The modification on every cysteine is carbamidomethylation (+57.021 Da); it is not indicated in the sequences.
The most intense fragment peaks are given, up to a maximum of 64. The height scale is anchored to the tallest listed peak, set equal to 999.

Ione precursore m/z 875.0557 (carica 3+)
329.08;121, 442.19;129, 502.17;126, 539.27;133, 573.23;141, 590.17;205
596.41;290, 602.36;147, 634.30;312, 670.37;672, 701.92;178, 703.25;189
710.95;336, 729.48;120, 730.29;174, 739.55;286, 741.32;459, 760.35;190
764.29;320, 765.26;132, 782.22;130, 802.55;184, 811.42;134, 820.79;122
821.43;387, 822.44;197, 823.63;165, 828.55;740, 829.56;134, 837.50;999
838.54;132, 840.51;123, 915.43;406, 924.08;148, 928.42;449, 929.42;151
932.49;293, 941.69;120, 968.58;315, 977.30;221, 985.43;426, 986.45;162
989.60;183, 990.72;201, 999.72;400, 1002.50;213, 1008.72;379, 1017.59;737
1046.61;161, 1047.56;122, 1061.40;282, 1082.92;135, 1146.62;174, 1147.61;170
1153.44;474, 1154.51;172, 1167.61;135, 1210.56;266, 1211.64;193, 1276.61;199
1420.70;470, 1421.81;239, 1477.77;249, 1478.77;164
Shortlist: {"QAMQMPNMESQNSGSSSSAPAAAAAAK": "99%"}
Molecular formula: C103H171N33O41S3; Matched intensity: 41%; From protein: P146 adhesin like-protein, p97 paralog (p146, Q5ZZM3); Position in protein: 1288-1314; Species: Mesomycoplasma hyopneumoniae; Precursor neutral mass: 2622.145 Da
Fragment annotation: 442.19 is b4-NH3 | 502.17 is y6 | 573.23 is y7 | 590.17 is b5 | 670.37 is y8 | 729.48 is y17-H2O 2+ | 739.55 is b13 2+ | 741.32 is y9 | 782.22 is y18 2+ | 802.55 is b15-H2O 2+ | 811.42 is b15 2+ or y10-NH3 | 828.55 is y10 | 829.56 is y10 isotope | 915.43 is y11 | 932.49 is b8 | 968.58 is b19-H2O 2+ or y21 2+ | 977.30 is b19 2+ | 1002.50 is y12 | 1017.59 is y22 2+ | 1061.40 is b9 or b21 2+ | 1082.92 is y23 2+ | 1146.62 is y14 | 1276.61 is b11 | 1477.77 is b13 | 1478.77 is b13 isotope

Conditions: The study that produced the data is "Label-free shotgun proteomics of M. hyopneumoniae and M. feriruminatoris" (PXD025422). Species listed for the study: Mesomycoplasma hyopneumoniae 232 and Mycoplasma feriruminatoris. Sample details: strain: 232; material: cells; medium: Hayflick medium without glucose with 0.5% sodium pyruvate; time: 48 h growth. The enzyme used for digestion was trypsin. The instrument in this experiment was LTQ Orbitrap Velos; ions were fragmented by CID. Fragment m/z values are accurate only to about 0.5.